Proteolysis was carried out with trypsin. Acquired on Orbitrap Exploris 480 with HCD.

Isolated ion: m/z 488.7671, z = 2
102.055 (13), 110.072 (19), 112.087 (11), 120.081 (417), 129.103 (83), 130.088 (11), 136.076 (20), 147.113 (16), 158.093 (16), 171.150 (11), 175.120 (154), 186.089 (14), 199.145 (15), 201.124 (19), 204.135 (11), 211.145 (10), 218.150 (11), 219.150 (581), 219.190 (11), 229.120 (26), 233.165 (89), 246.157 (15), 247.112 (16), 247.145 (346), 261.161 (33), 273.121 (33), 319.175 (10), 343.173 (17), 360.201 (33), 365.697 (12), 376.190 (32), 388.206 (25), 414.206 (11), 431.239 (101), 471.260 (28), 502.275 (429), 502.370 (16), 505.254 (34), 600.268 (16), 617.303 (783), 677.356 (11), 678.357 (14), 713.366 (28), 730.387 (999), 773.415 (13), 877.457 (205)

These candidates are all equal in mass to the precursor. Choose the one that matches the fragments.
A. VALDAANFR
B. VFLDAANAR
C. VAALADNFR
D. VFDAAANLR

Answer: B (VFLDAANAR). How many b and y ions does each candidate match? 2 for A, 10 for B, 2 for C and 5 for D.

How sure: 0.99
Explained peaks:
ion	m/z
y7	730.39
y6	617.30
a2	219.15
y5	502.28
immonium F	120.08
b2	247.15
y8	877.46
y1	175.12
y4	431.24
internal FL-CO	233.17
internal FL	261.16
y3	360.20
internal FLD	376.19
b7-H2O	713.37
internal LD	229.12
internal LD-CO	201.12
y3-NH3	343.17
y1-NH3	158.09
y2	246.16
internal AN	186.09
y7²⁺	365.70
immonium R-NH3	112.09